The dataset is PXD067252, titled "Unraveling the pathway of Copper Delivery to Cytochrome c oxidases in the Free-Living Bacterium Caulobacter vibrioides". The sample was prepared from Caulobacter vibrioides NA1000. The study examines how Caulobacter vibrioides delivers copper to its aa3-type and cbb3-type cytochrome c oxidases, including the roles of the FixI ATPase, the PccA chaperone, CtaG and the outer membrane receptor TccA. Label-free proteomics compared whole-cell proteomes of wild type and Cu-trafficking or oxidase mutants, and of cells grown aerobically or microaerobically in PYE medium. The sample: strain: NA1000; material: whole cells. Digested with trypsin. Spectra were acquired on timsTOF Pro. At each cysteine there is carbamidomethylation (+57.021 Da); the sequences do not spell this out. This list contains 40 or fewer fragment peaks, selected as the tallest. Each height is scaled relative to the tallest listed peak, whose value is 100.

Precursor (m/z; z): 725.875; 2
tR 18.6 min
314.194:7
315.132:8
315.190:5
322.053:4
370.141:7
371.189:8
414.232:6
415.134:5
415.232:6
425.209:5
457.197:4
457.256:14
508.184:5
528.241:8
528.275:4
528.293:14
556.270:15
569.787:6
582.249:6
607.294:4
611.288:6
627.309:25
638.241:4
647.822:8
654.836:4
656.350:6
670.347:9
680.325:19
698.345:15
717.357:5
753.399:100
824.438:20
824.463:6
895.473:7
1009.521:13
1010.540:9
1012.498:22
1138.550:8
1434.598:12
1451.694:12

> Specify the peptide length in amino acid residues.
Number of residues: 16.

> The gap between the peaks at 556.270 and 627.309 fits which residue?
The peaks are 71.039 apart, matching alanine (A) with residue mass 71.037.

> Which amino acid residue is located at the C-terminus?
Arginine, written R.

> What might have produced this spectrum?
AAVAENAAPGAAPGQR (99%)

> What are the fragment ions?
int. AEN = 315.132, int. AVAE = 371.189, y4 = 457.256, a6 = 528.275, y5 = 528.293, b6 = 556.270, y12²⁺ = 569.787, b7 = 627.309, y14²⁺ = 654.836, y7 = 656.350, a8 = 670.347, b8-H2O = 680.325, b8 = 698.345, prec-NH3²⁺ = 717.357, y8 = 753.399, y9 = 824.438, y10 = 895.473, y11 = 1009.521, y12 = 1138.550

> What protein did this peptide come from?
Magnesium transporter MgtE intracellular domain-containing protein (CCNA_02138, A0A0H3C9Y2), residues 228 to 243.

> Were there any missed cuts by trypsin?
Zero.

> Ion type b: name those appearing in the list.
b6, b7 and b8.